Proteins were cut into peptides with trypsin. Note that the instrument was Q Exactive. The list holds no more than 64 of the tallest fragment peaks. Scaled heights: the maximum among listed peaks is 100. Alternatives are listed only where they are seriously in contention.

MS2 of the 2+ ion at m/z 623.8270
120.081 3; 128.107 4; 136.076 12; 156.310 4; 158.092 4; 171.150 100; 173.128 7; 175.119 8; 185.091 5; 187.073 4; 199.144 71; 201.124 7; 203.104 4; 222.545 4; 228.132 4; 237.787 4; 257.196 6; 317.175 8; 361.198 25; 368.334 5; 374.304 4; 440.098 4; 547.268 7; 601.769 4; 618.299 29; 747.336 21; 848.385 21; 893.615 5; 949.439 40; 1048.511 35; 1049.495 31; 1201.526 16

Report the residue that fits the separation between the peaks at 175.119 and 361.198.
A difference of 186.079 is observed; it matches tryptophan (W), residue mass 186.079.

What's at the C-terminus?
R, arginine.

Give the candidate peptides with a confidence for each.
- VVVTTEAGEWR, probability 0.99

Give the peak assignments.
158.092 -> y1-17; 171.150 -> a2; 173.128 -> VT-28 internal; 175.119 -> y1; 185.091 -> TT-18 internal; 187.073 -> GE internal; 199.144 -> b2; 201.124 -> VT internal; 203.104 -> TT internal; 361.198 -> y2; 547.268 -> y4; 618.299 -> y5; 747.336 -> y6; 848.385 -> y7; 949.439 -> y8; 1048.511 -> y9

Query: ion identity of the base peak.
The annotation at m/z 171.150 is a2, which stands for the first 2 residues (VV), charge 1+, minus CO.

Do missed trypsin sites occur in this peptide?
Count: 0.

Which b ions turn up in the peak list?
b2.

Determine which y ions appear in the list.
y1, y2, y4, y5, y6, y7, y8 and y9.